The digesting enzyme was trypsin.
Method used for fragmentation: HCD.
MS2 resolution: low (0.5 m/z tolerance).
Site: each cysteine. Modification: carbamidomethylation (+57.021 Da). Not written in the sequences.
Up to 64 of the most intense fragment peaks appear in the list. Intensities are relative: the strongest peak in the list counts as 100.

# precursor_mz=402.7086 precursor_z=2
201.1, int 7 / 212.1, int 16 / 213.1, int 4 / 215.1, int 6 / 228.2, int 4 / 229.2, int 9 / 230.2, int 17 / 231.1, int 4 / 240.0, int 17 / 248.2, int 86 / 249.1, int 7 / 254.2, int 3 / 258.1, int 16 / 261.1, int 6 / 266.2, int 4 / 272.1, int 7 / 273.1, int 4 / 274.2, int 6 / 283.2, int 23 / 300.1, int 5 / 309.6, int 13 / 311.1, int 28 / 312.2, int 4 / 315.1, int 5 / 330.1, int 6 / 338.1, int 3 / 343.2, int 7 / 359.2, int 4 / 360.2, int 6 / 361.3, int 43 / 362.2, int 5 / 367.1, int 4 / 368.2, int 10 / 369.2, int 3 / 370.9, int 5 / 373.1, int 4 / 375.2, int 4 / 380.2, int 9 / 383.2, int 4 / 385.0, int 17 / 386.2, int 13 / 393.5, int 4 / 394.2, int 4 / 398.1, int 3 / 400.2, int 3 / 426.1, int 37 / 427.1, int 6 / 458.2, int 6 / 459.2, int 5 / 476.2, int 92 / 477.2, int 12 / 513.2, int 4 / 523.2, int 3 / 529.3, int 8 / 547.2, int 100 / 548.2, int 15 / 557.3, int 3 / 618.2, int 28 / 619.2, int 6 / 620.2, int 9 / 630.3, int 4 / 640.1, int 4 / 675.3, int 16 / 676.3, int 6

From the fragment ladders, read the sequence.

At charge 2+, a precursor m/z of 402.7086 gives a neutral mass of 803.403 Da.

Series: y; read from: C-terminus; start: water plus a proton (19.018):
y2 248.2: +229.2 = a gap that could be D + N, or K/Q + T
y3 361.3: +113.1 = L/I
y4 476.2: +114.9 = D
y5 547.2: +71.0 = A
y6 618.2: +71.0 = A
y7 675.3: +57.1 = G
Last y -> MH+ (whole peptide): 129.1 = E

From a start of one proton (1.007), the b ions read from the N-terminal end:
b? 258.1: +257.1 = a gap that could be A + W, or C(+57.02) + P, or E + K/Q, or R + T
b? 557.3: +299.2 = a gap that could be L/I + W
(MH+ - H2O) less the final b ion: 229.1 = a gap that could be D + N, or K/Q + T

Putting the steps together: EGAADL[229.2 Da]. This is not a full sequence. Read L as L or I.

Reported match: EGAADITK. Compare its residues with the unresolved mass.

- TK: calculated 229.143, observed 229.2
Total: 803.402 Da calculated, 803.403 Da from the precursor.

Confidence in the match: secure, 99%
Assignments: 248.2: y2 +TK | 361.3: y3 +I | 476.2: y4 +D | 547.2: y5 +A | 618.2: y6 +A | 309.6: y6++ | 675.3: y7 +G | 258.1: b3 +EGA | 557.3: b6 +ADI | 343.2: y3-H2O | 458.2: y4-H2O | 240.0: b3-H2O | 311.1: b4-H2O | 426.1: b5-H2O | 230.2: a3 or y2-H2O | 362.2: y3 isotope | 427.1: b5-H2O isotope | 477.2: y4 isotope | 548.2: y5 isotope | 619.2: y6 isotope | 676.3: y7 isotope